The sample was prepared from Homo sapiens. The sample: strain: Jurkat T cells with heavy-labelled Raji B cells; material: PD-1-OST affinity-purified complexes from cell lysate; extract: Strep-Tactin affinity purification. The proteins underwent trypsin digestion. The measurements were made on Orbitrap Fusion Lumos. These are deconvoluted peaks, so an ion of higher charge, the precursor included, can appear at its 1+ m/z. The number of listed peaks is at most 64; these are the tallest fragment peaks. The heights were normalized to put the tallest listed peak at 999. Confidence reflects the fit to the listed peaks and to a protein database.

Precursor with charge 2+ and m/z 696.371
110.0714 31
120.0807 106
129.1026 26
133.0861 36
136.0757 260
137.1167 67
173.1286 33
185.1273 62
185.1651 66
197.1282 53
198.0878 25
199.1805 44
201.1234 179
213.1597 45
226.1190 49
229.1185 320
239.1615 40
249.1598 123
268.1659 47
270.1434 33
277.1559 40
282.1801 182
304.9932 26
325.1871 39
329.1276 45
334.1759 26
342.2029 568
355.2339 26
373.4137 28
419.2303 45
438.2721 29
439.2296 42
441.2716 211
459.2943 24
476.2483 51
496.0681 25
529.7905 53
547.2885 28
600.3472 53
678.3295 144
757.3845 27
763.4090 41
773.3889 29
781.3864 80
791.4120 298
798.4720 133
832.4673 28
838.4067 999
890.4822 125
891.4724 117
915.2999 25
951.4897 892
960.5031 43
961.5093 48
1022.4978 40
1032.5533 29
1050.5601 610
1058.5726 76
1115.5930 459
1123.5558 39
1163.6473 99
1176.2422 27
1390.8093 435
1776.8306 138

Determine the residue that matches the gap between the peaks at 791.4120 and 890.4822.
The gap comes to 99.0702. The residue that fits is valine (V), residue mass 99.0684.

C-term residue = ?
R, that is, arginine.

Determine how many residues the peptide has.
12 amino acid residues.

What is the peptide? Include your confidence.
YLGPAVLMQAYR(+10) (confidence 0.99)

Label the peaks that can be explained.
immonium Y at 136.0757, y1 at 185.1273, int GPA at 226.1190, a2 at 249.1598, int LGP at 268.1659, b2 at 277.1559, int GPAV at 325.1871, b3 at 334.1759, y3 at 419.2303, y9(2+) at 529.7905, y4 at 547.2885, y5 at 678.3295, y6 at 791.4120, y7 at 890.4822, y9 at 1058.5726, y10 at 1115.5930

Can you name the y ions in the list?
y1, y3, y4, y5, y6, y7, y9 and y10.